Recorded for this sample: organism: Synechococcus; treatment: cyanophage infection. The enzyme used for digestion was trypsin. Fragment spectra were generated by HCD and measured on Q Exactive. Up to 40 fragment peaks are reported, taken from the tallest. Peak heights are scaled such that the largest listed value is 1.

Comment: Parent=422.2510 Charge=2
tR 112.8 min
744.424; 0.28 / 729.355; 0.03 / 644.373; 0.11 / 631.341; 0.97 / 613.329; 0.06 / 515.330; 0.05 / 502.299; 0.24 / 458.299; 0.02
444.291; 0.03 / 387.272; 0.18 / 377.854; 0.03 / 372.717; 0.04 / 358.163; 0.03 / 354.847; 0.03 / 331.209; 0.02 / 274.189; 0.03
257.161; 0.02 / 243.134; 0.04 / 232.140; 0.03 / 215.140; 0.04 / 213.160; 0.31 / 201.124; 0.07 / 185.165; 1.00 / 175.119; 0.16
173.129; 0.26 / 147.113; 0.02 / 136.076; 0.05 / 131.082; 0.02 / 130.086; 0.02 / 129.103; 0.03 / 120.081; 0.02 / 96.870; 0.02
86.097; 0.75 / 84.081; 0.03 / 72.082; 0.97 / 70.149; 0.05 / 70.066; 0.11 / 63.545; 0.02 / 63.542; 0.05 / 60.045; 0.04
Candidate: VLEDLVR (low); VIEDLVR (low)
Mass alone cannot separate the I and L versions.
Peak annotations under the best match: a2 (185.165) | imm(V) (72.082) | y5 (631.341) | imm(L/I) (86.097) | b2 (213.160) | y6 (744.424) | y4 (502.299) | y3 (387.272) | y1 (175.119) | y5-H2O (613.329) | int. LE (243.134) | int. LE-CO (215.140) | y6^2+ (372.717) | int. LED (358.163) | y2 (274.189) | y2-NH3 (257.161)